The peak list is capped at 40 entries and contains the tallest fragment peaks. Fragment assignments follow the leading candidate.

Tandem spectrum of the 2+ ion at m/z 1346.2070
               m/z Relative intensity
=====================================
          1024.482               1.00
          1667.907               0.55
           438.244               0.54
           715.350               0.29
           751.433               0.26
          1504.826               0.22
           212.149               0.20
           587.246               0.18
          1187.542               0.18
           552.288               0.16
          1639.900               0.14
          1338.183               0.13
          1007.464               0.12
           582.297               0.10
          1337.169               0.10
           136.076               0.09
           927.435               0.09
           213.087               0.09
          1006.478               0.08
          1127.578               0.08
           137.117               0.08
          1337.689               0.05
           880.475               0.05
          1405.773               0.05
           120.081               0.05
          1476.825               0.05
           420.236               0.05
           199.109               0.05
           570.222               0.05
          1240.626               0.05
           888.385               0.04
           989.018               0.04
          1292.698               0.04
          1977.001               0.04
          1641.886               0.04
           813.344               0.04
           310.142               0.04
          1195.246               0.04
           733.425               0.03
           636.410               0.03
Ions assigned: 120.081 (immonium F); 136.076 (immonium Y); 137.117 (y1-H2O+); 212.149 (y2+); 213.087 (internal PD); 310.142 (internal PPD); 420.236 (y4-H2O+); 438.244 (y4+); 552.288 (y5+); 587.246 (internal PPDYN); 636.410 (b6+); 715.350 (y6+); 733.425 (b7-H2O+); 751.433 (b7+); 813.344 (y7-NH3+); 880.475 (b8+); 927.435 (y8+); 989.018 (b17++); 1006.478 (y9-H2O+); 1007.464 (y9-NH3+); 1024.482 (y9+); 1127.578 (b19++); 1187.542 (y10+); 1240.626 (b21++); 1292.698 (b11+); 1337.689 (precursor-NH3++); 1338.183 (precursor-NH3++ 13C); 1405.773 (b12+); 1667.907 (b14+)
Top hit: R(+10.01)LGSLVDEFK(+8.01)ELVYPPDYNPEGK(+8.01) - very likely
Mods: a heavy SILAC label on R1, a heavy SILAC label on K10 and a heavy SILAC label on K23
Elemental formula: C104[13C]18H185N21[15N]8O38
Intensity explained: 84%
From protein: X-ray repair cross-complementing protein 6 (XRCC6, P12956)
Location: 517-539
Organism: Homo sapiens
Precursor neutral mass: 2690.399 Da
Residues the ladder does not order: R1-V6, F9-E11, P16-D17, P20-E21, G22-K23

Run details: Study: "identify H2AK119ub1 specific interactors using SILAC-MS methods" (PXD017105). The sample is from Homo sapiens. The sample: strain: HEK293T; material: nuclear extract pull-down; extract: mononucleosome pull-down, in-gel digest; bait: H2AK119ub1 mononucleosome and unmodified H2A mononucleosome mixed. Proteins were digested with trypsin. The instrument in this experiment was Q Exactive; ions were fragmented by HCD.